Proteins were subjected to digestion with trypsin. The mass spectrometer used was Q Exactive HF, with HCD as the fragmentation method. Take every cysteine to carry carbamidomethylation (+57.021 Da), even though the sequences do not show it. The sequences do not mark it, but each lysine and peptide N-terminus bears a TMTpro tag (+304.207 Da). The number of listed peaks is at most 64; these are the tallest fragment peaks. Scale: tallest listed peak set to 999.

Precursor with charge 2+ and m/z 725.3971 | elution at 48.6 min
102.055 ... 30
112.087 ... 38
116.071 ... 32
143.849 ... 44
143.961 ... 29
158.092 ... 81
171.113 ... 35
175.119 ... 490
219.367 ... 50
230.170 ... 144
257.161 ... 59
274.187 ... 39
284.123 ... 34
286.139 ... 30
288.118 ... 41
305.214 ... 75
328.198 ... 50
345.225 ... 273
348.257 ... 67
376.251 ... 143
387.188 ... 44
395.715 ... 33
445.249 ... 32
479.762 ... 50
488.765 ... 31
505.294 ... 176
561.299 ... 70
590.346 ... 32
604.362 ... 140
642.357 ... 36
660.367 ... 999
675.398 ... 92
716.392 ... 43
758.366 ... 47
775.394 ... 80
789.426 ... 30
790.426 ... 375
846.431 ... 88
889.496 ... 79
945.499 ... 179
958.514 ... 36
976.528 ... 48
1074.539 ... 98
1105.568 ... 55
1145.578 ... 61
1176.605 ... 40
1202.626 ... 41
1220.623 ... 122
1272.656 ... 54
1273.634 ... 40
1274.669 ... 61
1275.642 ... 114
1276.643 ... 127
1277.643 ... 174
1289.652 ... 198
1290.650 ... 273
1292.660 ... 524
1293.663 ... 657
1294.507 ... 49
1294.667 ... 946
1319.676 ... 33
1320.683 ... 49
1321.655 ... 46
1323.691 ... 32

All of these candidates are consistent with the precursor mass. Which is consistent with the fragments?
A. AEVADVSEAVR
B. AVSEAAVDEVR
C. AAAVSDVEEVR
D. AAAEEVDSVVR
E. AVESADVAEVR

Option A, AEVADVSEAVR.

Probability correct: 0.99
Peak labels: y1 (175.12) | y2 (274.19) | y3 (345.23) | y5 (561.30) | y6 (660.37) | y7 (775.39) | y8 (846.43) | y9 (945.50) | y10 (1074.54) | b1 (376.25) | b2 (505.29) | b3 (604.36) | b4 (675.40) | b5 (790.43) | b6 (889.50) | b7 (976.53) | b8 (1105.57) | b9 (1176.61) | y1-NH3 (158.09) | y2-NH3 (257.16) | y3-NH3 (328.20) | y6-H2O (642.36) | y7-NH3 (758.37) | b7-H2O (958.51) | a1 (348.26) | p-H2O²⁺ (716.39) | internal VA (171.11) | internal VAD (286.14) | internal SEA (288.12) | internal VSEA (387.19) | immonium E (102.06) | immonium R-NH3 (112.09) | intact tag (305.21)